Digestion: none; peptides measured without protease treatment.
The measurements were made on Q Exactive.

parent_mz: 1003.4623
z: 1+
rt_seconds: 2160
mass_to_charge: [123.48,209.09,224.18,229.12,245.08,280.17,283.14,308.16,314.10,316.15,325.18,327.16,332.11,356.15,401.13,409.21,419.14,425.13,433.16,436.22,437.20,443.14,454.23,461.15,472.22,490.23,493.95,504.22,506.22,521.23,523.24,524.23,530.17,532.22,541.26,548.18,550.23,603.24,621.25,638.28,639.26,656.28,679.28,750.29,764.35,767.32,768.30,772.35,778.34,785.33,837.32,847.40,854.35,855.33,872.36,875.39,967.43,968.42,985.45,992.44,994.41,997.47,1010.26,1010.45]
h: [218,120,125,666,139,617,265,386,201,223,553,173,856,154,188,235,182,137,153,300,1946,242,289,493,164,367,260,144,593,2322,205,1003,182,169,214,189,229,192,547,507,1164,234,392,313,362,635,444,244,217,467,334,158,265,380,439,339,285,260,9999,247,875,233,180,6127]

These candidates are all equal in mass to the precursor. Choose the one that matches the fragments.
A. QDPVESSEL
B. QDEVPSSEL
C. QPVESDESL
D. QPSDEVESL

Selected: C, QPVESDESL. b and y ions matched in the spectrum: 3 for A, 3 for B, 10 for C and 5 for D.

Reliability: 0.99
Peaks accounted for:
229.12  internal VE
245.08  internal DE
314.10  internal ESD-18
316.15  internal VES
325.18  b3
332.11  internal ESD
419.14  internal SDES
436.22  b4-18
437.20  b4-17
454.23  b4
461.15  internal ESDE
523.24  b5-18
524.23  b5-17
532.22  y5-18
541.26  b5
550.23  y5
638.28  b6-18
639.26  b6-17
656.28  b6
679.28  y6
767.32  b7-18
768.30  b7-17
778.34  y7
785.33  b7
854.35  b8-18
855.33  b8-17
872.36  b8
875.39  y8
985.45  precursor-18